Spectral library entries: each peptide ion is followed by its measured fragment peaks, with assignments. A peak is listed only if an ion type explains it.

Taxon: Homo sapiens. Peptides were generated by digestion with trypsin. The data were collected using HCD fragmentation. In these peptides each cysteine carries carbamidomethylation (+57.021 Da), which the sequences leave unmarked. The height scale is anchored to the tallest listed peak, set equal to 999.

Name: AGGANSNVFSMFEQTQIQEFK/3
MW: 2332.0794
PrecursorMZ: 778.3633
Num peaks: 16
101.072 143 a2+
102.056 174 E immonium
104.054 204 M immonium
120.081 999 F immonium
147.113 255 y1+
294.181 249 y2+
423.224 169 y3+
551.285 283 y4+
654.285 175 b8-NH3+
671.308 200 b8+
792.428 211 y6+
893.478 366 y7+
1004.509 172 y8-NH3+
1021.532 280 y8+
1150.580 201 y9+
1297.646 143 y10+
Probability correct: 90%

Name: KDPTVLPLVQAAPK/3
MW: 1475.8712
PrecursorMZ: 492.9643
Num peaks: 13
129.103 243 y1-H2O+
147.113 243 y1+
244.129 333 b2+
244.165 561 y2+
298.175 241 y3-NH3+
412.256 552 y8++
514.299 214 y5+
541.298 999 b5+
580.345 206 internal-PLVQAA
613.371 588 y6+
654.384 646 b6+
726.454 237 y7+
823.506 822 y8+
Probability correct: 99%

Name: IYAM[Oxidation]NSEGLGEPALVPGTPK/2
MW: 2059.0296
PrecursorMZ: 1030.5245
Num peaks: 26
147.112 36 y1+
219.082 30 internal-AM[Oxidation]
244.165 171 y2+
249.160 38 a2+
277.154 35 b2+
333.124 31 internal-AM[Oxidation]N
348.192 65 b3+
481.278 137 y5-H2O+
495.226 43 b4+
499.288 999 y5+
592.244 23 b5-NH3+
598.357 108 y6+
865.347 39 b8-NH3+
879.531 271 y9+
882.379 26 b8+
995.457 30 b9+
1008.579 31 y10+
1065.591 225 y11+
1178.657 37 y12+
1181.516 54 b11+
1235.711 94 y13+
1364.737 62 y14+
1451.751 28 y15+
1452.763 42 y15+ M+1
1543.755 27 b15-H2O+
1565.786 31 y16+
Probability correct: 99%

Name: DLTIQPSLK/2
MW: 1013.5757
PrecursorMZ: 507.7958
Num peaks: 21
101.072 48 Q immonium
129.103 143 y1-H2O+
130.087 141 y1-NH3+
147.113 215 y1+
187.145 177 internal-LT-CO
197.129 31 internal-LT-H2O
201.124 999 a2+
215.139 63 internal-LT
229.119 304 b2+
260.198 95 y2+
312.157 125 b3-H2O+
330.166 93 b3+
347.233 41 y3+
425.240 45 b4-H2O+
444.283 470 y4+
498.788 60 precursor-H2O++
554.331 119 y5-H2O+
555.315 227 y5-NH3+
572.342 131 y5+
685.424 176 y6+
786.474 469 y7+
Probability correct: 99%

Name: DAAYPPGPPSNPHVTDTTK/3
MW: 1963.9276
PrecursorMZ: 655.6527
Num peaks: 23
136.076 174 Y immonium
147.113 36 y1+
155.081 29 internal-PG
159.077 55 a2+
187.071 371 b2+
252.134 34 internal-PPG
258.109 571 b3+
349.207 61 y3+
393.178 33 a4+
421.171 40 b4+
441.219 48 y8-NH3++
565.279 80 y5+
598.791 69 y11++
647.323 186 y12++
664.352 34 y6+
675.836 92 y13++
724.363 276 y14++
763.883 63 y15-H2O++
772.889 999 y15++
898.461 56 y8+
1196.585 67 y11+
1293.660 27 y12+
1350.677 38 y13+
Probability correct: 99%

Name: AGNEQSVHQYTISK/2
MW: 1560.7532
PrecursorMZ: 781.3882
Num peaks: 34
129.103 289 y1-H2O+
130.087 138 y1-NH3+
147.113 319 y1+
216.134 201 y2-H2O+
234.145 999 y2+
243.109 267 b3+
244.092 144 internal-NE
344.157 98 a4+
347.230 218 y3+
372.152 296 b4+
448.277 243 y4+
483.183 106 b5-NH3+
500.210 92 b5+
599.271 126 b11-H2O++
611.343 256 y5+
651.333 96 y11-H2O++
717.356 172 y12++
722.377 87 y6-NH3+
739.399 244 y6+
745.869 121 y13++
772.381 187 precursor-H2O++
772.879 452 precursor-NH3++
823.370 218 b8+
876.459 565 y7+
951.430 178 b9+
975.528 173 y8+
1062.561 400 y9+
1114.491 156 b10+
1173.592 109 y10-NH3+
1190.616 167 y10+
1197.536 138 b11-H2O+
1215.538 156 b11+
1310.618 138 b12-H2O+
1328.620 140 b12+
Probability correct: 99%